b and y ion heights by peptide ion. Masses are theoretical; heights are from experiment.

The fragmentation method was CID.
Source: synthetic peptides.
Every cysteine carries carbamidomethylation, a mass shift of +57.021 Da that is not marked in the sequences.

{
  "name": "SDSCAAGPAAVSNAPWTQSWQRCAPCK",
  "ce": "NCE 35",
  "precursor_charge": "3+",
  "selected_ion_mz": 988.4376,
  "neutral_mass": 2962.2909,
  "peak_list": [[404.20, 2, "y3"], [521.17, 2, "b5"], [592.20, 4, "b6"], [649.22, 4, "b7"], [711.32, 1, "y11++"], [746.28, 1, "b8"], [791.37, 3, "y6"], [804.36, 1, "y12++"], [817.31, 3, "b9"], [852.89, 6, "y13++"], [888.35, 7, "b10"], [919.42, 2, "y7"], [945.43, 6, "y15++"], [1038.48, 18, "y17++"], [1074.45, 15, "b12"], [1109.52, 2, "y19++"], [1158.04, 66, "y20++"], [1186.55, 100, "y21++"], [1188.49, 3, "b13"], [1192.54, 1, "y9"], [1222.07, 48, "y22++"], [1257.59, 17, "y23++"], [1259.53, 2, "b14"], [1280.56, 2, "b24++"], [1337.61, 2, "y24++"], [1356.58, 1, "b15"]]
}

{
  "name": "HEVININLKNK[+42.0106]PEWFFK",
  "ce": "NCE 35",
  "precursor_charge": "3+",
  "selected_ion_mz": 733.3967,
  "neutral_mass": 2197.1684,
  "peak_list": [[221.13, 2, "y3++"], [267.11, 17, "b2"], [294.18, 5, "y2"], [353.70, 1, "b6++"], [366.18, 7, "b3"], [427.22, 1, "y6++"], [441.25, 6, "y3"], [467.26, 2, "b8++"], [479.26, 6, "b4"], [569.29, 3, "y8++"], [588.33, 4, "b10++"], [593.30, 10, "b5"], [627.33, 13, "y4"], [633.34, 12, "y9++"], [673.38, 17, "b11++"], [689.88, 9, "y10++"], [706.39, 15, "b6"], [721.91, 13, "b12++"], [746.90, 3, "y11++"], [786.43, 5, "b13++"], [803.44, 5, "y12++"], [820.43, 11, "b7"], [853.42, 36, "y6"], [860.46, 6, "y13++"], [879.47, 8, "b14++"], [917.01, 16, "y14++"], [933.52, 22, "b8"], [953.00, 12, "b15++"], [966.54, 100, "y15++"], [1023.53, 12, "y7"], [1026.54, 7, "b16++"], [1031.06, 66, "y16++"], [1061.61, 5, "b9"], [1137.57, 24, "y8"], [1265.67, 5, "y9"], [1345.76, 1, "b11"], [1378.75, 2, "y10"], [1492.79, 3, "y11"]]
}

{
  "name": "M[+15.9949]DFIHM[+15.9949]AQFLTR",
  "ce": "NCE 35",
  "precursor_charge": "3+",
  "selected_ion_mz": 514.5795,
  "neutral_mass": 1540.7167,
  "peak_list": [[175.12, 2, "y1"], [263.07, 20, "b2"], [268.66, 8, "y4++"], [276.17, 15, "y2"], [332.69, 5, "y5++"], [389.25, 43, "y3"], [404.16, 12, "b6++"], [410.14, 30, "b3"], [439.68, 20, "b7++"], [441.73, 10, "y7++"], [503.71, 55, "b8++"], [523.22, 2, "b4"], [536.32, 100, "y4"], [566.80, 32, "y9++"], [577.24, 18, "b9++"], [633.79, 5, "b10++"], [640.33, 40, "y10++"], [660.28, 5, "b5"], [664.38, 22, "y5"], [697.85, 45, "y11++"], [735.41, 15, "y6"], [878.35, 8, "b7"], [882.45, 8, "y7"]]
}

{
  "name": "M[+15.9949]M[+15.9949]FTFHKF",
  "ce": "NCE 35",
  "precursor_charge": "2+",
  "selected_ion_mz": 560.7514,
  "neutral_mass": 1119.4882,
  "peak_list": [[166.09, 2, "y1"], [294.18, 10, "y2"], [295.08, 8, "b2"], [413.72, 6, "y6++"], [414.16, 12, "b6++"], [431.24, 8, "y3"], [442.15, 6, "b3"], [478.21, 100, "b7++"], [487.23, 18, "y7++"], [543.19, 40, "b4"], [578.31, 4, "y4"], [679.36, 6, "y5"], [690.26, 1, "b5"], [826.42, 20, "y6"], [827.32, 20, "b6"], [955.42, 4, "b7"]]
}

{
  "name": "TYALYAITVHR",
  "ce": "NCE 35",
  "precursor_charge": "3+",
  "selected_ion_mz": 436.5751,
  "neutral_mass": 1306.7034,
  "peak_list": [[265.12, 9, "b2"], [312.18, 1, "y2"], [336.16, 2, "b3"], [348.71, 1, "y6++"], [411.25, 1, "y3"], [430.24, 2, "y7++"], [486.78, 4, "y8++"], [512.29, 3, "y4"], [522.30, 100, "y9++"], [603.84, 6, "y10++"], [625.38, 1, "y5"]]
}

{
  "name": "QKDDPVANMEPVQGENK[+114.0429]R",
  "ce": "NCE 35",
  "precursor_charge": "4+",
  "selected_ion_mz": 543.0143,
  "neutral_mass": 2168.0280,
  "peak_list": [[186.60, 2, "b3++"], [244.11, 2, "b4++"], [292.64, 2, "b5++"], [342.17, 30, "b6++"], [347.85, 2, "y8+++"], [359.19, 3, "y5++"], [372.19, 1, "b3"], [377.69, 18, "b7++"], [417.26, 4, "y2"], [423.21, 4, "y6++"], [434.71, 14, "b8++"], [472.75, 29, "y7++"], [487.21, 10, "b4"], [496.24, 65, "y12+++"], [500.23, 26, "b9++"], [521.28, 100, "y8++"], [529.26, 3, "y13+++"], [531.30, 11, "y3"], [561.61, 11, "y14+++"], [564.75, 18, "b10++"], [584.27, 4, "b5"], [585.80, 67, "y9++"], [613.28, 3, "b11++"], [638.30, 3, "y16+++"], [651.32, 46, "y10++"], [660.34, 2, "y4"], [662.81, 7, "b12++"], [665.65, 5, "b17+++"], [681.00, 2, "y17+++"], [683.34, 17, "b6"], [708.34, 50, "y11++"], [717.36, 6, "y5"], [726.84, 2, "b13++"], [743.86, 60, "y12++"], [754.37, 6, "b7"], [755.35, 4, "b14++"], [841.92, 3, "y14++"], [845.42, 3, "y6"], [868.42, 3, "b8"], [1041.54, 2, "y8"]]
}

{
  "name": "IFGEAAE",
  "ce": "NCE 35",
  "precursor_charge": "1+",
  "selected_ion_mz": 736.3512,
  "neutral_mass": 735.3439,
  "peak_list": [[261.16, 7, "b2"], [290.13, 3, "y3"], [318.18, 4, "b3"], [419.18, 8, "y4"], [447.22, 20, "b4"], [476.20, 40, "y5"], [518.26, 36, "b5"], [589.30, 100, "b6"], [623.27, 7, "y6"]]
}

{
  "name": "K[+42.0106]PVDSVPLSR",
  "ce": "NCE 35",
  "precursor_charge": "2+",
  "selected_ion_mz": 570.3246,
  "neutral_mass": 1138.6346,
  "peak_list": [[175.12, 2, "y1"], [262.15, 3, "y2"], [268.17, 26, "b2"], [367.23, 61, "b3"], [375.24, 3, "y3"], [383.21, 1, "b7++"], [436.75, 1, "y8++"], [472.29, 100, "y4"], [482.26, 29, "b4"], [483.27, 4, "b9++"], [485.27, 39, "y9++"], [658.39, 47, "y6"], [668.36, 18, "b6"], [773.42, 93, "y7"], [872.48, 71, "y8"], [878.50, 2, "b8"], [965.53, 1, "b9"], [969.54, 51, "y9"]]
}

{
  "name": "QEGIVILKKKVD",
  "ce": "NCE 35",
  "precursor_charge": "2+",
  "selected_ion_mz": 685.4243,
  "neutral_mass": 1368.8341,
  "peak_list": [[258.11, 4, "b2"], [315.13, 8, "b3"], [361.21, 19, "y3"], [428.21, 12, "b4"], [441.28, 4, "b8++"], [471.82, 8, "y8++"], [489.30, 27, "y4"], [527.28, 8, "b5"], [528.36, 4, "y9++"], [556.87, 50, "y10++"], [569.37, 46, "b10++"], [617.40, 27, "y5"], [618.91, 100, "b11++"], [621.40, 19, "y11++"], [640.37, 12, "b6"], [730.48, 35, "y6"], [753.45, 8, "b7"], [843.57, 35, "y7"], [881.55, 12, "b8"], [942.63, 38, "y8"], [1009.64, 12, "b9"], [1055.72, 4, "y9"], [1112.74, 15, "y10"]]
}

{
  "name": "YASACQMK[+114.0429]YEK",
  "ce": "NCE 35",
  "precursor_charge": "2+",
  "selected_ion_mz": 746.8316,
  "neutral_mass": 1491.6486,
  "peak_list": [[235.11, 4, "b2"], [276.16, 4, "y2"], [322.14, 6, "b3"], [393.18, 2, "b4"], [439.22, 23, "y3"], [550.75, 22, "y7++"], [553.21, 2, "b5"], [586.27, 13, "y8++"], [629.78, 100, "y9++"], [665.30, 12, "y10++"], [673.78, 2, "b10++"], [681.27, 26, "b6"], [812.40, 23, "y5"], [940.46, 20, "y6"], [1054.44, 16, "b8"], [1100.49, 35, "y7"], [1171.52, 14, "y8"], [1217.51, 7, "b9"], [1258.56, 14, "y9"], [1329.59, 1, "y10"], [1346.55, 11, "b10"]]
}

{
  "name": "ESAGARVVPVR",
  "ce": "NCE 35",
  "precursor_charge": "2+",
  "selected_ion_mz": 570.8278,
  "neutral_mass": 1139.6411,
  "peak_list": [[175.12, 9, "y1"], [217.08, 1, "b2"], [363.24, 2, "y6++"], [371.24, 14, "y3"], [427.27, 2, "y8++"], [434.24, 3, "b9++"], [462.79, 3, "y9++"], [470.31, 7, "y4"], [483.77, 1, "b10++"], [506.31, 100, "y10++"], [671.35, 2, "b7"], [725.48, 2, "y6"], [770.42, 13, "b8"], [966.54, 21, "b10"]]
}

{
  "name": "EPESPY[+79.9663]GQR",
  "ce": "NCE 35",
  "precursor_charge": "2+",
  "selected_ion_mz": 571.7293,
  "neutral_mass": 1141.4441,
  "peak_list": [[175.12, 6, "y1"], [303.18, 2, "y2"], [350.64, 34, "y5++"], [360.20, 16, "y3"], [394.16, 33, "y6++"], [443.18, 1, "b4"], [458.68, 20, "y7++"], [507.21, 2, "y8++"], [540.23, 3, "b5"], [603.23, 4, "y4"], [700.28, 100, "y5"], [787.31, 39, "y6"], [916.36, 2, "y7"]]
}